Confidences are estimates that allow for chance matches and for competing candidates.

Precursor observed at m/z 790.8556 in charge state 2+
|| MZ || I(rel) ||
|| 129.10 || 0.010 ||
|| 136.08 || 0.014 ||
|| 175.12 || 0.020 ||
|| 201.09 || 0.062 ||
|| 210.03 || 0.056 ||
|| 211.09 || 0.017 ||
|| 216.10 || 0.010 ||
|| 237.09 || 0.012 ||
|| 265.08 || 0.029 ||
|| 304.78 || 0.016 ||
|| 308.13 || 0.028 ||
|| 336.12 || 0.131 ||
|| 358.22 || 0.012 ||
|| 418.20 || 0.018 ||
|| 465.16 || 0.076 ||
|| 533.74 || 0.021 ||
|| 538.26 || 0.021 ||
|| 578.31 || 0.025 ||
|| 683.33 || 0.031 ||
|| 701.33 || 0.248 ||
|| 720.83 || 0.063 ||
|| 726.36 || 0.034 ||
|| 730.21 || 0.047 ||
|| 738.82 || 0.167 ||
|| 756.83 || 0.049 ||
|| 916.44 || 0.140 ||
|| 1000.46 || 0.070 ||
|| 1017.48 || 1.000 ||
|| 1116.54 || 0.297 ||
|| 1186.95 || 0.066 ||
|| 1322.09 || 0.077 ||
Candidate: C(triox)IAEVTNTPWNER
Estimated probability: 0.85
PTMs: trioxidation on C1
Chemical formula: C65H101N19O25S
Share of listed intensity explained: 76%
Cleavages seen: 8 of 12
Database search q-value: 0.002
From protein: DUF1365-domain-containing protein (CHLRE_06g269300v5, A0A2K3DN87)
Location: 90-102
Precursor neutral mass: 1579.697 Da
Order taken from the database: C1-I2, N7-T8, P9-W10, N11-E12
Identified fragments: 175.12 y1; 201.09 int(AE); 216.10 int(TN); 237.09 a2; 265.08 b2; 308.13 a3; 336.12 b3; 418.20 y3; 465.16 b4; 683.33 y5-18; 701.33 y5; 916.44 y7; 1000.46 y8-17; 1017.48 y8; 1116.54 y9

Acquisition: Source organism: Chlamydomonas reinhardtii. Conditions of this sample: material: isolated lipid droplets; treatment: nitrogen starvation; genotype: abhd1-2 knockout. Digestion enzyme: trypsin. The mass spectrometer was Q Exactive HF.